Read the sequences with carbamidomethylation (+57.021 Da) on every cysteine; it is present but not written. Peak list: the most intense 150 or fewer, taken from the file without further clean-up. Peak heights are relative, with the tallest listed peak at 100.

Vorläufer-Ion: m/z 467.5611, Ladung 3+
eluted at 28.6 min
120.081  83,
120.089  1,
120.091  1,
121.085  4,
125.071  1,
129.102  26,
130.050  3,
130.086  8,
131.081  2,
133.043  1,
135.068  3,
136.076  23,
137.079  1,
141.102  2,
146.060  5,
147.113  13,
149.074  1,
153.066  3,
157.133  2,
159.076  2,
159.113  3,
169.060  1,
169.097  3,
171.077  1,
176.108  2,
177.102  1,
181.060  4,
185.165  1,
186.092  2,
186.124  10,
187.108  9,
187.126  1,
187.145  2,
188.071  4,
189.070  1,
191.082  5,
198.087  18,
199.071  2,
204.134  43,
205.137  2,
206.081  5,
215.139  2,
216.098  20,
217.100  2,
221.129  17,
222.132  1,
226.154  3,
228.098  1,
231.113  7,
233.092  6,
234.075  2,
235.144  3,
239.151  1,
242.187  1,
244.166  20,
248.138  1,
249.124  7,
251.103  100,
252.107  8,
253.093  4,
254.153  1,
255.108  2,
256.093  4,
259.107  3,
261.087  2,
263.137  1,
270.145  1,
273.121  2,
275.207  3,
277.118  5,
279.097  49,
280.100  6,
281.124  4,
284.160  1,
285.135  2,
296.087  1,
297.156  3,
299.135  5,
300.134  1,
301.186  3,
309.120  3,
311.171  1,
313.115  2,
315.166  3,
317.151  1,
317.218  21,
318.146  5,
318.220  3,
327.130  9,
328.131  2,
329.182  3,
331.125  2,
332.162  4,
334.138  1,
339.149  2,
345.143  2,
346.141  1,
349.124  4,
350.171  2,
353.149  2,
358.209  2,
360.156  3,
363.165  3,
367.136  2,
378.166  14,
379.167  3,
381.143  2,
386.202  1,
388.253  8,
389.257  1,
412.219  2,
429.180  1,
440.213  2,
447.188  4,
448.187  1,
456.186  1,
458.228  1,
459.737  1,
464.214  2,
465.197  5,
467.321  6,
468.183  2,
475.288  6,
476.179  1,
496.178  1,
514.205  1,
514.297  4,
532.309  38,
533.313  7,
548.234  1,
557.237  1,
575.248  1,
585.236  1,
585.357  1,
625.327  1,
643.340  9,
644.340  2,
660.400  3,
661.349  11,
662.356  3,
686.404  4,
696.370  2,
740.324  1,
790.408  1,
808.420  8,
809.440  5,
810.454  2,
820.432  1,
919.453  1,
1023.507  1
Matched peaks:
251.103: a2
120.081: imm F
279.097: b2
204.134: y2
532.309: y6
129.102: y1-H2O
136.076: imm Y
317.218: y3
216.098: internal-SQ
198.087: internal-SQ-H2O
378.166: b3
147.113: y1
661.349: y7
186.124: y2-H2O
643.340: y7-H2O
187.108: y2-NH3
388.253: y4
252.107: a2 M+1
808.420: y8
130.086: y1-NH3
533.313: y6 M+1
249.124: internal-FE-CO
475.288: y5
280.100: b2 M+1
277.118: internal-FE
465.197: b4
447.188: b4-H2O
121.085: imm F M+1
514.297: y6-H2O
318.220: y3 M+1
315.166: internal-VSQ
360.156: b3-H2O
329.182: internal-GSAL
159.113: y3++
297.156: internal-VSQ-H2O
363.165: internal-SQF
662.356: y7 M+1
235.144: internal-YV-CO
379.167: b3 M+1
259.107: internal-FE-H2O
644.340: y7-H2O M+1
205.137: y2 M+1
350.171: a3
345.143: internal-EGSA
261.087: b2-H2O
131.081: internal-SA-CO
159.076: internal-SA
217.100: internal-SQ M+1
389.257: y4 M+1
187.126: y2-H2O M+1
919.453: y9-NH3
334.138: internal-FEG
740.324: b6
448.187: b4-H2O M+1
459.737: y9-H2O++
137.079: imm Y M+1
263.137: internal-YV
1023.507: y10
790.408: y8-H2O
575.248: b5-H2O
Rank 1: DYVSQFEGSALGK, probability 99%
Chemical formula: C62H93N15O22 | Precursor error: -0.3 ppm | Explained intensity: 72% | Cleavages seen: 11 of 12 | Protein: Apolipoprotein A-I (APOA1, P02647)

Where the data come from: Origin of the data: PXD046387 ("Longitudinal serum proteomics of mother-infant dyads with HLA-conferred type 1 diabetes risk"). The biological material was derived from Homo sapiens. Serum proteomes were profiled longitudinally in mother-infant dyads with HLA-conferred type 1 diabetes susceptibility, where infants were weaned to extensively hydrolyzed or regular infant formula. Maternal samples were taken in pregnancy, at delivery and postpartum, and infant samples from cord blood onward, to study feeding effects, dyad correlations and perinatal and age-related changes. Conditions of this sample: material: serum; clinical group: HLA-conferred type 1 diabetes risk. Digestion was done with trypsin. MS instrument: Q Exactive HF | fragmentation: HCD.